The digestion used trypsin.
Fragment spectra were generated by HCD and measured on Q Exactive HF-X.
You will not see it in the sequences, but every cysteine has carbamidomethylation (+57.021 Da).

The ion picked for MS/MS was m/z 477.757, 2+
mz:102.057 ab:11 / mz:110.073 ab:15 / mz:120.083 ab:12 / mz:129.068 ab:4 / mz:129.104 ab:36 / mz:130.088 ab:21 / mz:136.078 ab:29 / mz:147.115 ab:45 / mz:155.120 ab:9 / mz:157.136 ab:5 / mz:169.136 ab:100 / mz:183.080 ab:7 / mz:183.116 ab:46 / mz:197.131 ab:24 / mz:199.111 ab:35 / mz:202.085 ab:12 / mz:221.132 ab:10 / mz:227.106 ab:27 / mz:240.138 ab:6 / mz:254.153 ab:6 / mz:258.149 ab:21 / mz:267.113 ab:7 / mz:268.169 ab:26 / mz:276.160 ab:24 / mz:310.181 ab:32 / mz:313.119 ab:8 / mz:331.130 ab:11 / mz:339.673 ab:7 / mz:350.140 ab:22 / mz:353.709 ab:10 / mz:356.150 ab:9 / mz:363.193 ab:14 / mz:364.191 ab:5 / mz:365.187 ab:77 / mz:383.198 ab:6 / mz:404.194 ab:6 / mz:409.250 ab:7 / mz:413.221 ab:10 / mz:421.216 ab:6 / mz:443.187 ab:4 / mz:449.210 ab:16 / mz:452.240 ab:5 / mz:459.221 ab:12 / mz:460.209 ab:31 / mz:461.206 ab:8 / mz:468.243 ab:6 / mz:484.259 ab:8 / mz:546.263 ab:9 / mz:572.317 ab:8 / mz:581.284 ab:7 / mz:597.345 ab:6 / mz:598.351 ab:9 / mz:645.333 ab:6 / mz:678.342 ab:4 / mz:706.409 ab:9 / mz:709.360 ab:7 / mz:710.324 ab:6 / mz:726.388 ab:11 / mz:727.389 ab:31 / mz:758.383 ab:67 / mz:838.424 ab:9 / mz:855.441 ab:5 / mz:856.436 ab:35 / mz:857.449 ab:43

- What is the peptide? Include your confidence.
  PVGEYVYK
Assignment confidence: firm, 99%
Other contenders: none

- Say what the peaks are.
  102.057 imm(E); 129.104 y1-H2O; 130.088 y1-NH3; 136.078 imm(Y); 147.115 y1; 169.136 a2; 197.131 b2; 254.153 b3; 310.181 y2; 350.140 GEY internal; 365.187 b4-H2O; 383.198 b4; 409.250 y3; 449.210 VGEY internal; 546.263 b5; 572.317 y4; 645.333 b6; 758.383 y6; 857.449 y7